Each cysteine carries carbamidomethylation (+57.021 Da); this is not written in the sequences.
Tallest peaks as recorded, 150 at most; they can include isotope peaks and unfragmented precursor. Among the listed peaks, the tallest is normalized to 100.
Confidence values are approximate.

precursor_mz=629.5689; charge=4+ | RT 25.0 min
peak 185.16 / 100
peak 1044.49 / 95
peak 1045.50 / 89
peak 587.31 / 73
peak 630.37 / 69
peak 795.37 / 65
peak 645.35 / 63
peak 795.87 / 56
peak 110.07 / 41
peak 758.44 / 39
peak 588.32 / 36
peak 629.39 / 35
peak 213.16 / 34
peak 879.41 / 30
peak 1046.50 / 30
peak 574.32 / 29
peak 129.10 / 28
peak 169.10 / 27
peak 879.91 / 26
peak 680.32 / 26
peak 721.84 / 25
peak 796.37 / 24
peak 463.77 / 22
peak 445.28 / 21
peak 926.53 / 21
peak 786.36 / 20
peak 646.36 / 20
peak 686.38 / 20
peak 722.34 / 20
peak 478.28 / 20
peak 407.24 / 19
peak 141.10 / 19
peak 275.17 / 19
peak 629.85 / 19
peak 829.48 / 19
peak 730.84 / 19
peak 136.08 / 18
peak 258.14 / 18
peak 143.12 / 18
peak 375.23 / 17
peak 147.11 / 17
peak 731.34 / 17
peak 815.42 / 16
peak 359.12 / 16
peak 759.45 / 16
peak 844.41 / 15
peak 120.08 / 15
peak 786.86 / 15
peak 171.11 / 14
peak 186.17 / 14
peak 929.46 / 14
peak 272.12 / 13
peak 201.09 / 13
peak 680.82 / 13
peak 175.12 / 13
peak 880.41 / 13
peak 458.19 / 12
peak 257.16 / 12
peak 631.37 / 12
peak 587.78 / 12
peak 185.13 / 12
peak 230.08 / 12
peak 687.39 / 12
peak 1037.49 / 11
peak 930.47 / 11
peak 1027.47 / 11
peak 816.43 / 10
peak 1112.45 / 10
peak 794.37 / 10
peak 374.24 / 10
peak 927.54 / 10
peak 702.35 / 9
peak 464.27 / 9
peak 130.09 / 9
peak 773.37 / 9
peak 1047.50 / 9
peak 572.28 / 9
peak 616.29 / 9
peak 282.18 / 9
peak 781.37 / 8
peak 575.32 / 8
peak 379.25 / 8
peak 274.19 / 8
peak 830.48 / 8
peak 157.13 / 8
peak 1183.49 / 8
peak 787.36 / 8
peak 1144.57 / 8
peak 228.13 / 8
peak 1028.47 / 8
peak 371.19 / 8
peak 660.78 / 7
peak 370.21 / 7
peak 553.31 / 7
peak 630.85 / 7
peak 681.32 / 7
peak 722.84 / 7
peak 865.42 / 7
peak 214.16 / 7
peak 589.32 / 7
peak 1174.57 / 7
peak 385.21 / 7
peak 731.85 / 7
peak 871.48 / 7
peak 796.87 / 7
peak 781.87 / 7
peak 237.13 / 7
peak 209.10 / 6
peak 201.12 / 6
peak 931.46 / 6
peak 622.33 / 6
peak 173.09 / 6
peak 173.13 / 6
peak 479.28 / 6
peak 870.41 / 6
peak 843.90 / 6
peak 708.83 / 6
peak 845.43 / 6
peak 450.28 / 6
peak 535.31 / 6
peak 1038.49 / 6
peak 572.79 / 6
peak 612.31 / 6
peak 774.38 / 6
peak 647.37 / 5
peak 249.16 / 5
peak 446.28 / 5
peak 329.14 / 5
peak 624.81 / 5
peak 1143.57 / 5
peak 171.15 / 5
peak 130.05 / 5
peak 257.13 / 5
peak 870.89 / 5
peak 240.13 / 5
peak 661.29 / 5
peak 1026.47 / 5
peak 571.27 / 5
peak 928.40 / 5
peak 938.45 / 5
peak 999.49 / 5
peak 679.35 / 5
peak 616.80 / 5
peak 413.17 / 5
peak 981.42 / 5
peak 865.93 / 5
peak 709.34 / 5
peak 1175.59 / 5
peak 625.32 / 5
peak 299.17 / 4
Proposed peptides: {"GIVHAGSGN[+0.9840]GSVHGQTEPALAEAVQK": "high, 98%"}
Calculated monoisotopic mass: 2514.2463 Da | Precursor error: +0.1 ppm | Cleavages seen: 20 of 25 | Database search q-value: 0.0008
Identified fragments:
| m/z | ion |
|---|---|
| 147.11 | y1 |
| 275.17 | y2 |
| 374.24 | y3 |
| 445.28 | y4 |
| 574.32 | y5 |
| 645.35 | y6 |
| 758.44 | y7 |
| 829.48 | y8 |
| 926.53 | y9 |
| 463.77 | y9++ |
| 171.11 | b2 |
| 407.24 | b4 |
| 478.28 | b5 |
| 622.33 | b7 |
| 679.35 | b8 |
| 794.37 | b9 |
| 1037.49 | b12 |
| 1174.57 | b13 |
| 587.78 | b13++ |
| 616.29 | b14++ |
| 680.32 | b15++ |
| 730.84 | b16++ |
| 795.37 | b17++ |
| 843.90 | b18++ |
| 879.41 | b19++ |
| 129.10 | y1-H2O |
| 130.09 | y1-NH3 |
| 257.16 | y2-H2O |
| 258.14 | y2-NH3 |
| 721.84 | b16-H2O++ |
| 786.36 | b17-H2O++ |
| 870.41 | b19-H2O++ |
| 870.89 | b19-NH3++ |
| 1027.47 | b22-NH3++ |
| 143.12 | a2 |
| 379.25 | a4 |
| 450.28 | a5 |
| 625.32 | precursor-NH3++++ |
| 141.10 | internal PA-CO |
| 169.10 | internal PA |
| 173.09 | internal AE-CO |
| 185.16 | internal IV-CO |
| 201.09 | internal AE |
| 209.10 | internal HA |
| 213.16 | internal IV |
| 228.13 | internal VQ |
| 230.08 | internal GN[+0.9840]G |
| 237.13 | internal VH |
| 272.12 | internal AEA |
| 282.18 | internal PAL |
| 299.17 | internal AVQ |
| 371.19 | internal AEAV |
| 385.21 | internal ALAE |
| 110.07 | imm H |
| 186.17 | internal IV-CO M+1 |
| 214.16 | internal IV M+1 |
| 446.28 | y4 M+1 |
| 464.27 | y9++ M+1 |
| 479.28 | b5 M+1 |
| 575.32 | y5 M+1 |
| 646.36 | y6 M+1 |
| 680.82 | b15++ M+1 |
| 681.32 | b15++ M+2 |
| 722.34 | b16-H2O++ M+1 |
| 722.84 | b16-H2O++ M+2 |
| 731.34 | b16++ M+1 |
| 731.85 | b16++ M+2 |
| 759.45 | y7 M+1 |
| 786.86 | b17-H2O++ M+1 |
| 787.36 | b17-H2O++ M+2 |
| 795.87 | b17++ M+1 |
| 796.37 | b17++ M+2 |
| 796.87 | b17++ M+3 |
| 830.48 | y8 M+1 |
| 879.91 | b19++ M+1 |
| 880.41 | b19++ M+2 |
| 927.54 | y9 M+1 |
| 1038.49 | b12 M+1 |

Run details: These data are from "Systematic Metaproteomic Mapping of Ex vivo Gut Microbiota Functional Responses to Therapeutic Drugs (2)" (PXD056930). Cleavage enzyme: trypsin. Mass spectrometer Orbitrap Exploris 480, fragmentation HCD.